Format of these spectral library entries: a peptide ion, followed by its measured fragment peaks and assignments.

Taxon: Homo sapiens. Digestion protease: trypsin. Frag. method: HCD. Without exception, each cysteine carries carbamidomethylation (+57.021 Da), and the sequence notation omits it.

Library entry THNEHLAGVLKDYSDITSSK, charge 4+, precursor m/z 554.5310
110.072:0.321 = imm. H
120.081:0.814
129.102:0.931 = y1-H2O
130.086:0.193 = y1-NH3
136.076:0.288 = imm. Y
147.112:0.231 = y1
157.133:0.098
175.119:0.098
185.165:0.366 = int(VL-CO)
187.144:0.547 = int(IT-CO)
195.087:0.193
213.159:0.204 = int(VL)
215.138:0.191 = int(IT)
228.133:0.244 = int(AGV)
235.107:0.300
239.114:0.399 = b2
251.102:0.234 = int(YS)
263.102:0.337
284.008:0.212
296.136:0.430
310.133:0.746 = b5^2+
321.174:0.156 = y3
352.676:0.193
366.675:0.507 = b6^2+
402.190:0.166 = b7^2+
422.224:0.389 = y4
430.703:0.185 = b8^2+
433.932:0.146
434.920:0.095
439.230:0.146 = b12^3+
454.970:0.267
480.236:0.205 = b9^2+
482.198:0.216 = b4
493.949:0.217
494.946:0.173
496.984:0.190
499.285:0.234
529.519:0.283
535.310:0.320 = y5
548.282:0.374
550.025:0.165 = p-H2O^4+
550.277:0.166 = p-NH3^4+
550.524:0.195 = p-NH3^4+ M+1
572.282:0.175 = y10^2+
619.258:1.000 = b5
647.349:0.317
650.338:0.306 = y6
659.669:0.180 = y18^3+
677.344:0.096
706.862:0.401 = y13^2+
737.365:0.556 = y7
742.385:0.681 = y14^2+
748.383:0.250
776.400:0.178
786.280:0.257
847.434:0.540
893.470:0.551
895.454:0.536
900.435:0.319 = y8
933.352:0.194
959.462:0.101 = b9
962.458:0.270
1015.461:0.635 = y9
1143.545:0.219 = y10
Est. probability: 99%

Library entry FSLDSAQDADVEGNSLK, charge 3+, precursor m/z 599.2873
120.082:0.237 = imm. F
129.067:0.044
129.104:0.044 = y1-H2O
130.087:0.051 = y1-NH3
147.114:0.102 = y1
159.078:0.092 = int(SA)
173.130:0.044 = int(SL-CO)
187.073:0.147 = int(DA)
187.109:0.155 = int(DV-CO)
201.125:0.090 = int(SL)
207.114:0.125 = a2
215.104:0.045 = int(DV)
219.151:0.057
227.068:0.053
229.120:0.079 = int(LD)
235.109:0.154 = b2
244.095:0.104 = int(QD)
256.095:0.060
259.106:0.061 = int(GNS)
260.199:0.059 = y2
298.106:0.054
302.101:0.120 = int(DAD)
315.133:0.066 = int(AQD)
316.153:0.074 = int(SLD)
330.184:0.089 = b3-H2O
347.232:0.103 = y3
352.129:0.041
370.139:0.059
385.134:0.043
402.164:0.074 = int(DSAQ)
412.149:0.038
430.160:0.065 = int(QDAD)
438.202:0.119
456.214:0.099
461.277:0.056 = y4
463.223:0.176 = b4
517.192:0.045
518.298:0.690 = y5
532.243:0.079 = b5-H2O
550.256:0.113 = b5
579.280:0.040 = y11-H2O^2+
585.274:0.049
588.230:0.045
603.283:0.129 = b6-H2O
621.293:0.107 = b6
629.330:0.160 = y6-H2O
630.322:0.074
638.321:0.062
647.341:1.000 = y6
722.364:0.040
731.341:0.044 = b7-H2O
746.409:0.382 = y7
749.354:0.089 = b7
843.422:0.041 = y8-H2O
844.419:0.045 = y8-NH3
846.371:0.045 = b8-H2O
847.363:0.043
861.437:0.609 = y8
864.380:0.207 = b8
932.474:0.129 = y9
950.471:0.041
1033.420:0.043 = b10-NH3
1047.506:0.174 = y10
1050.445:0.161 = b10
Est. probability: 99%

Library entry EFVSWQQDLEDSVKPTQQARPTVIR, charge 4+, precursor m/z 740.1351
159.092:0.040 = imm. W
171.113:0.023
175.119:0.048 = y1
231.113:0.022
246.124:0.024
249.123:0.141 = a2
259.108:0.047 = b2-H2O
274.119:0.040
274.188:0.053
277.118:0.234 = b2
300.155:0.067
330.181:0.034
358.176:0.056 = b3-H2O
376.187:0.065 = b3
387.271:0.046 = y3
427.197:0.024
435.224:0.035 = a4
436.774:0.023
463.219:0.062 = b4
500.355:0.026
590.828:0.063
613.277:0.042
624.581:0.027
624.832:0.062
625.081:0.045
633.867:0.043 = y11^2+
646.339:0.036 = y22^4+
646.590:0.066 = y22^4+ M+1
646.840:0.072 = y22^4+ M+2
671.106:0.050 = y23^4+
671.357:0.093 = y23^4+ M+1
671.607:0.073 = y23^4+ M+2
685.040:0.055 = y18^3+
685.436:0.049
697.915:0.024 = y12^2+
722.054:0.039
727.727:0.146 = y19^3+
728.060:0.240 = y19^3+ M+1
731.395:0.036
731.632:0.023
731.892:0.047
735.883:0.028 = p-NH3^4+
736.132:0.027 = p-NH3^4+ M+1
764.410:0.043
764.740:0.181
770.413:0.291 = y20^3+
813.496:0.079
827.100:0.030
832.440:0.207 = y21^3+
832.773:0.384 = y21^3+ M+1
848.480:0.024 = y15^2+
855.778:0.059
861.451:0.469 = y22^3+
861.784:1.000 = y22^3+ M+1
894.474:0.156 = y23^3+
894.808:0.305 = y23^3+ M+1
913.003:0.024 = y16^2+
913.504:0.033 = y16^2+ M+1
960.565:0.046
1005.004:0.023
1017.586:0.141
1091.588:0.037
1093.532:0.025
1180.649:0.055
Est. probability: 99%

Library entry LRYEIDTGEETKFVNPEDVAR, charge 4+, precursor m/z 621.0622
102.055:0.251 = imm. E
110.071:0.206
120.081:0.809 = imm. F
129.102:1.000
130.086:0.145
131.081:0.180 = int(TG-CO)
136.076:0.377 = imm. Y
142.123:0.160
147.112:0.204
158.092:0.115 = y1-NH3
159.076:0.212 = int(TG)
171.112:0.148 = int(VA)
175.119:0.600 = y1
187.071:0.157 = int(GE)
187.144:0.645
197.128:0.275
199.107:0.216 = int(PE-CO)
215.139:0.429
217.133:0.115 = b3^2+
226.118:0.156
227.102:0.149 = int(PE)
230.150:0.188 = int(TK)
240.134:0.195
246.155:0.123 = y2
253.165:0.204 = b2-NH3
300.155:0.126
310.175:0.145
310.212:0.116
342.128:0.158 = int(PED)
343.676:0.448 = y6^2+
345.224:0.470 = y3
454.229:0.167
458.235:0.237
460.251:0.691 = y4
501.268:0.141
534.305:0.150 = a4
562.298:0.665 = b4
571.284:0.226 = y5-H2O
576.310:0.141
589.293:0.412 = y5
609.388:0.150
670.391:0.139
675.384:0.242 = b5
686.345:0.966 = y6
689.343:0.117
707.350:0.212
761.402:0.128
763.396:0.263
769.411:0.292
772.331:0.116
782.886:0.145 = b13-H2O^2+
783.371:0.163
785.413:0.340
790.407:0.707 = b6
800.388:0.288 = y7
854.415:0.112
871.404:0.129
899.454:0.255 = y8
914.456:0.413
948.459:0.116
951.468:0.230 = y17-H2O^2+
1027.541:0.389
1046.525:0.256 = y9
1128.585:0.151
Est. probability: 99%

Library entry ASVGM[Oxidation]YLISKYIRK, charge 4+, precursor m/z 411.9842
113.071:0.146
120.081:0.497
124.039:0.194
129.102:0.684 = y1-H2O
130.086:0.133 = y1-NH3
131.082:0.309 = a2
136.076:0.728 = imm. Y
141.066:0.177 = b2-H2O
147.113:0.152 = y1
159.077:0.211 = b2
159.113:1.000 = int(SV-CO)
175.119:0.084
187.108:0.190 = int(SV)
188.038:0.141
199.180:0.105
205.064:0.284 = int(GM[Oxidation])
216.134:0.178 = int(SK)
217.134:0.134
219.149:0.165
240.134:0.095 = b3-H2O
245.127:0.087
249.160:0.191 = int(YL-CO)
277.155:0.167 = int(YL)
290.183:0.085 = y4^2+
294.181:0.163
303.212:0.103 = y2
304.130:0.166 = int(VGM[Oxidation])
315.165:0.103 = b4
354.231:0.142 = y5^2+
356.127:0.113
368.127:0.250 = int(GM[Oxidation]Y)
390.238:0.089 = int(YLI)
397.748:0.531 = y6^2+
416.299:0.206 = y3
417.212:0.111
441.930:0.156
442.264:0.182
451.268:0.159
454.289:0.898 = y7^2+
462.200:0.092 = b5
481.210:0.111 = int(GM[Oxidation]YL)
492.286:0.084
496.940:0.226
510.832:0.293 = y8^2+
573.311:0.089
579.365:0.813 = y4
592.364:0.739 = y9^2+
598.344:0.155
625.263:0.082 = b6
630.346:0.131
633.880:0.085 = y10-CH4SO^2+
657.857:0.151
662.391:0.808 = y11-CH4SO^2+
665.881:0.142 = y10^2+
666.391:0.285
680.860:0.110
694.392:0.912 = y11^2+
707.455:0.306 = y5
744.903:0.102
779.476:0.137
794.488:0.989 = y6
907.573:0.363 = y7
1020.656:0.137 = y8
1183.727:0.121 = y9
Est. probability: 99%